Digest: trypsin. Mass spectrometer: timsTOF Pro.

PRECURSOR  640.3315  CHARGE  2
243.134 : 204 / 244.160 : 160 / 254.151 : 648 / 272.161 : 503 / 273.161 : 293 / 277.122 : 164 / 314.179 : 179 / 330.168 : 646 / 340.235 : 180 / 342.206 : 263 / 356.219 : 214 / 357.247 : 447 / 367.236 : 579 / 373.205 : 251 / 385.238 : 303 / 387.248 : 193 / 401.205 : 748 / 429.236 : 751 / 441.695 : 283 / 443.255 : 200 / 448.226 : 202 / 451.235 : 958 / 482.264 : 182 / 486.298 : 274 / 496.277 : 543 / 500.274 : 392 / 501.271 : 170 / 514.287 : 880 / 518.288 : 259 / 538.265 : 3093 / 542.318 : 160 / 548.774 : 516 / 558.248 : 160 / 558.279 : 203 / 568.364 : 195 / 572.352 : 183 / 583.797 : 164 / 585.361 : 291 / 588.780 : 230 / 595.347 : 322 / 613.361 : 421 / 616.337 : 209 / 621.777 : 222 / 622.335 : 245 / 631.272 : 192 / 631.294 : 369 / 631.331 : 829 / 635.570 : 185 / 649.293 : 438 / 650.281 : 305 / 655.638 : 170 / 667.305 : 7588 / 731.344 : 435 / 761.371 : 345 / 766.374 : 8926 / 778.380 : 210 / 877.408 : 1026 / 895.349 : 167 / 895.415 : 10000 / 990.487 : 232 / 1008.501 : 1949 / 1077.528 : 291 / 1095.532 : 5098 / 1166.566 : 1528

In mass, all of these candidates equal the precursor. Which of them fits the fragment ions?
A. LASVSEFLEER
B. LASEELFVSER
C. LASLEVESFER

Best fit: C

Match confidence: secure, 99%
Marked peaks: 243.134 internal-LE, 254.151 b3-H2O, 272.161 b3, 330.168 internal-SLE, 357.247 a4, 367.236 b4-H2O, 385.238 b4, 401.205 internal-ASLE, 429.236 internal-SLEV, 451.235 y3, 496.277 b5-H2O, 514.287 b5, 538.265 y4, 583.797 y10++, 585.361 a6, 595.347 b6-H2O, 613.361 b6, 631.331 parent-H2O++, 649.293 y5-H2O, 650.281 y5-NH3, 667.305 y5, 766.374 y6, 877.408 y7-H2O, 895.415 y7, 990.487 y8-H2O, 1008.501 y8, 1077.528 y9-H2O, 1095.532 y9, 1166.566 y10